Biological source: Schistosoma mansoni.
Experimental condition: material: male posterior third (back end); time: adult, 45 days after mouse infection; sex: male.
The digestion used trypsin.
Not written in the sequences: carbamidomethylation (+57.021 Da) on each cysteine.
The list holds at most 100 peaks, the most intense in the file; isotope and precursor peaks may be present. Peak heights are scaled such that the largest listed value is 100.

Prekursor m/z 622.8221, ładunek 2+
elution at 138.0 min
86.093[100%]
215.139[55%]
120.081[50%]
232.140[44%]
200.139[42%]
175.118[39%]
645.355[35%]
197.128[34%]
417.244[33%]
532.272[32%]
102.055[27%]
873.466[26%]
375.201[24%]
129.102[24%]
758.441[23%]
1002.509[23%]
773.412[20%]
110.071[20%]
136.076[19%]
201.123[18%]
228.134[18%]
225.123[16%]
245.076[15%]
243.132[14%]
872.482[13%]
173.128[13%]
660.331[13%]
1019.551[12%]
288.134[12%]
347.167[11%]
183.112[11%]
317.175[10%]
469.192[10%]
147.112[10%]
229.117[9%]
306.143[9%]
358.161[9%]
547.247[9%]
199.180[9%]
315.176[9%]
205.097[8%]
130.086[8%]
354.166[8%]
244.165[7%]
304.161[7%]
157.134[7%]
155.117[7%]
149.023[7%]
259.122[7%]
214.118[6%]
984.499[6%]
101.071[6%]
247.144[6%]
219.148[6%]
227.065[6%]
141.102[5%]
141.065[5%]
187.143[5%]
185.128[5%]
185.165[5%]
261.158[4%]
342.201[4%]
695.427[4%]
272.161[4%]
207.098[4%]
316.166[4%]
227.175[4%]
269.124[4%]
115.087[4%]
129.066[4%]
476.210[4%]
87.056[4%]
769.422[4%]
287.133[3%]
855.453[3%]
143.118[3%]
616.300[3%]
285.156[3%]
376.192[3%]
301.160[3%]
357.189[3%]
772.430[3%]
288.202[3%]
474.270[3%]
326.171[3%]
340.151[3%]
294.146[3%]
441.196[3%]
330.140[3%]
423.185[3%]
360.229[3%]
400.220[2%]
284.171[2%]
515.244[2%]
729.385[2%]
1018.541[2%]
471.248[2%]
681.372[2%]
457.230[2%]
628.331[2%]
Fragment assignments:
mz,ion
175.12,y_1 +R
304.16,y_2 +E
417.24,y_3 +L
532.27,y_4 +D
645.36,y_5 +L
758.44,y_6 +L
873.47,y_7 +D
1002.51,y_8 +E
243.13,b_2 +EL
287.13,y_2-NH3
400.22,y_3-NH3
515.24,y_4-NH3
628.33,y_5-NH3
855.45,y_7-H2O
984.50,y_8-H2O
225.12,b_2-H2O
354.17,b_3-H2O
469.19,b_4-H2O
102.06,a_1
215.14,a_2
340.15,LED-H2O internal
342.20,DLL internal
358.16,LED internal
457.23,DLLD internal
Candidate: ELEDLLDLER - 0.99
Modifications: none
Calculated mass: 1243.6296 Da
Mass error: +0.0 ppm
Matched intensity: 33%
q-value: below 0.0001
Neutral mass: 1243.630 Da
Order not fixed by the main ion series: E1-L2